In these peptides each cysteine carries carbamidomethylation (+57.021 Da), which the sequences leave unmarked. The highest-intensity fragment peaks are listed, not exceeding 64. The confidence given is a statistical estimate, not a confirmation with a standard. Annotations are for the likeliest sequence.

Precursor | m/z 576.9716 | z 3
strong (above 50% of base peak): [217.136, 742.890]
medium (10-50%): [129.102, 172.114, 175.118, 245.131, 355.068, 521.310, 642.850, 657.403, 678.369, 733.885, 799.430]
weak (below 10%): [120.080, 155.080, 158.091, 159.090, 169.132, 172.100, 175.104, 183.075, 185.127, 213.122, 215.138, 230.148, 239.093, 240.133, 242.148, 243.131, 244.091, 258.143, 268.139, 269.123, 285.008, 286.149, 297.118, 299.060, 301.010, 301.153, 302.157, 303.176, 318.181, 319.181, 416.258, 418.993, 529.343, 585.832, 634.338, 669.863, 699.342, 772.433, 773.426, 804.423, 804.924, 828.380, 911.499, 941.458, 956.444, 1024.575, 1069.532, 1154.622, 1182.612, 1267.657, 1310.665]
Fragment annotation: {"175.118": "y1", "303.176": "y2", "416.258": "y3", "529.343": "y4", "657.403": "y5", "772.433": "y6", "521.310": "y8(2+)", "585.832": "y9(2+)", "642.850": "y10(2+)", "678.369": "y11(2+)", "742.890": "y12(2+)", "799.430": "y13(2+)", "245.131": "b2", "158.091": "y1-NH3", "286.149": "y2-NH3", "911.499": "y7-NH3", "1024.575": "y8-NH3", "1267.657": "y10-NH3", "634.338": "y10-NH3(2+)", "669.863": "y11-NH3(2+)", "733.885": "y12-H2O(2+)", "217.136": "a2", "215.138": "int. LE-CO", "242.148": "int. QL", "243.131": "int. LE", "244.091": "int. NE"}
Proposed peptides:
1. MLEANELRDQLIQR (confident, 99%)
Mods: none
Elemental formula: C72H125N23O24S
Calculated monoisotopic mass: 1727.8989 Da
Precursor error: -3.4 ppm
Backbone bonds with an ion: 12 of 13
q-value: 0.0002
Source protein: Regulator of SigK (NITMOv2_2458, A0A0K2GD38)
Position in protein: 181-194
Observed mass: 1727.893 Da
Order not fixed by the main ion series: L7-R8

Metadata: Taxonomy: Nitrospira moscoviensis. Experimental condition: run type: fraction series; strain: M-1; genome: NZ_CP011801.1; material: cells; medium: NOB mineral salts medium with nitrite; setting: membrane bioreactor, steady state; extract: soluble protein fraction, high pH reversed-phase fractionated; fraction: high pH fraction 5. The peptides come from proteins digested with trypsin. Instrument: Q Exactive.